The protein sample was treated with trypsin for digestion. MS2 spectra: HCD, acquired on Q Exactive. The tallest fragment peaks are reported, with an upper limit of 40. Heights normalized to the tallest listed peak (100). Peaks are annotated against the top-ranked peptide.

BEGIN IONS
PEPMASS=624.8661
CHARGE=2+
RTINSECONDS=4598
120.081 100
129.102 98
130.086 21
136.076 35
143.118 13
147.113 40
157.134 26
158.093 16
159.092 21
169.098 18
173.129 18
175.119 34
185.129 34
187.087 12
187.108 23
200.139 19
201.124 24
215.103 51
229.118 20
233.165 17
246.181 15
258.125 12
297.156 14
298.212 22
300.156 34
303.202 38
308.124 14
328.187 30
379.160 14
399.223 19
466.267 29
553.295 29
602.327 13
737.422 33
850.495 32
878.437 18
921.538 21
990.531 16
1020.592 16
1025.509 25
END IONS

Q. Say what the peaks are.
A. y1-H2O (129.102), y1-NH3 (130.086), Imm-Y (136.076), y1 (147.113), a2 (187.108), b2 (215.103), y2 (246.181), internal-IAL (298.212), internal-DIA (300.156), y3 (303.202), internal-SYG (308.124), b3 (328.187), internal-ASYG (379.160), b4 (399.223), y4 (466.267), y5 (553.295), y7 (737.422), y8 (850.495), y9 (921.538)

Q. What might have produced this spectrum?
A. VDIALLASYGVK (almost certain, 99%)

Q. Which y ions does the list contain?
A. y1, y2, y3, y4, y5, y7, y8 and y9.

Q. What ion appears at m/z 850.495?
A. That peak, m/z 850.495, is y8: the last 8 residues (LLASYGVK), charge 1+.

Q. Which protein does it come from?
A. Response regulator (TDE_2501, Q73JT4), residues 8 to 19.